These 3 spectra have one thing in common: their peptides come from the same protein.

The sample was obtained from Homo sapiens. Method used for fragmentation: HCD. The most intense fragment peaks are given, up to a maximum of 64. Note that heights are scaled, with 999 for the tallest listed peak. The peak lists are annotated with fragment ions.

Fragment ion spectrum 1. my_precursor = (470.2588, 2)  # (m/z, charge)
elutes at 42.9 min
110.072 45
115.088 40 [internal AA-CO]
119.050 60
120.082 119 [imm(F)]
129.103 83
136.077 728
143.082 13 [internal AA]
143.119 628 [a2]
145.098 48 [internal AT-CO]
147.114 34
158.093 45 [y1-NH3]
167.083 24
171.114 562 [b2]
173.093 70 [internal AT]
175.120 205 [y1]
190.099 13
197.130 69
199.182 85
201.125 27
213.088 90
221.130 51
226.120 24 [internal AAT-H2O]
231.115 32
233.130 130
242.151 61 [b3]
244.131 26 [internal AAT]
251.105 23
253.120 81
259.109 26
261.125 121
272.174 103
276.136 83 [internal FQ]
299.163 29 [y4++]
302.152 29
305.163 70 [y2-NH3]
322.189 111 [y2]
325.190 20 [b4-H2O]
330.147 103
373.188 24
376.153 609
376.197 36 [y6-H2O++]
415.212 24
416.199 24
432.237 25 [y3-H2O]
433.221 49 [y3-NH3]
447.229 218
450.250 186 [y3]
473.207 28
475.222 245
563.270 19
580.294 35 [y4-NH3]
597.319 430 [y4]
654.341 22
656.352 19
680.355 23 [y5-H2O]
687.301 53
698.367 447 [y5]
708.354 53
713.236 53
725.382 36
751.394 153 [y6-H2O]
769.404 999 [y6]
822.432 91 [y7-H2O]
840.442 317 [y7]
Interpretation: VAATFQFR
Confidence in the match: 0.99

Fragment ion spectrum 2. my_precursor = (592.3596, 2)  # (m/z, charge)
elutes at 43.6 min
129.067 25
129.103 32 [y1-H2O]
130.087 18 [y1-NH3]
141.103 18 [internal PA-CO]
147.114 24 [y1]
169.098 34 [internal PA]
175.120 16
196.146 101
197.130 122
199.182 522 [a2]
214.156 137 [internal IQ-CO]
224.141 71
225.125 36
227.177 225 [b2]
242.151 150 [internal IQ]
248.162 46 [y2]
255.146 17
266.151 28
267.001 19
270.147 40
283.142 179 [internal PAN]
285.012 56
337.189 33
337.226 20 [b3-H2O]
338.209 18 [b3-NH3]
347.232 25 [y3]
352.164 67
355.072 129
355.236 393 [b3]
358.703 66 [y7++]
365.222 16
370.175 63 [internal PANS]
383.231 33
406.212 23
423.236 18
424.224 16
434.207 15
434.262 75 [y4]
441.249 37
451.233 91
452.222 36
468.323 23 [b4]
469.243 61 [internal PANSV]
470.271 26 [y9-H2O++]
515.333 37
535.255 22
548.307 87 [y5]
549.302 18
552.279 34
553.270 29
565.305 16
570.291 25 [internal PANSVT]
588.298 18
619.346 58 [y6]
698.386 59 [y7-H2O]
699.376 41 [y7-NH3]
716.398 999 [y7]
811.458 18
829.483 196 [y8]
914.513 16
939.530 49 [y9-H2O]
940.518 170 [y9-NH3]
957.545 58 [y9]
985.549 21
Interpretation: LIQLPANSVTK
Confidence in the match: 0.99

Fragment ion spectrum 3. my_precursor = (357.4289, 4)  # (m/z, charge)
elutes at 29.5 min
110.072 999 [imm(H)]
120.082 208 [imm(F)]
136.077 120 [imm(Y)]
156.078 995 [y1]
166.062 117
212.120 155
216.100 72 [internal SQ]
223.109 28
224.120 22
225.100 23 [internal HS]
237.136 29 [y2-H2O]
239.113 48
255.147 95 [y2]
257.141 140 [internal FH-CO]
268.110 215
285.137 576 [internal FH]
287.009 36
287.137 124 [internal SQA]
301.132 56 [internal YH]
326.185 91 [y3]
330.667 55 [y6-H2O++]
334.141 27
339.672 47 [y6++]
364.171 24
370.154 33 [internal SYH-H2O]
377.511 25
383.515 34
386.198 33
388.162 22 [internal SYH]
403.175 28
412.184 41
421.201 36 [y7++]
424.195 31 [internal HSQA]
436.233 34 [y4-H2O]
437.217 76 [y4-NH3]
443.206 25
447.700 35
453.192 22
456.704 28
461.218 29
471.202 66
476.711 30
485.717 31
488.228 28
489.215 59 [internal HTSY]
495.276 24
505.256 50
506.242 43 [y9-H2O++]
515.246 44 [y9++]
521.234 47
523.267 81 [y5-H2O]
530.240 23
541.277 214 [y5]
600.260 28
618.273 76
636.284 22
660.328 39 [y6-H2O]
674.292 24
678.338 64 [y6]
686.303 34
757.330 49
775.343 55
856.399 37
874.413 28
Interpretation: LFHTSYHSQAVH
Confidence in the match: 0.99

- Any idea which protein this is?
  GPI-anchor transamidase component PIGT (PIGT, Q969N2).

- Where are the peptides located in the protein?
  VAATFQFR (44-51), LFHTSYHSQAVH (210-221), LIQLPANSVTK (431-441).

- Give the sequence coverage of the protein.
  In residues: 31 of 578, or 5%.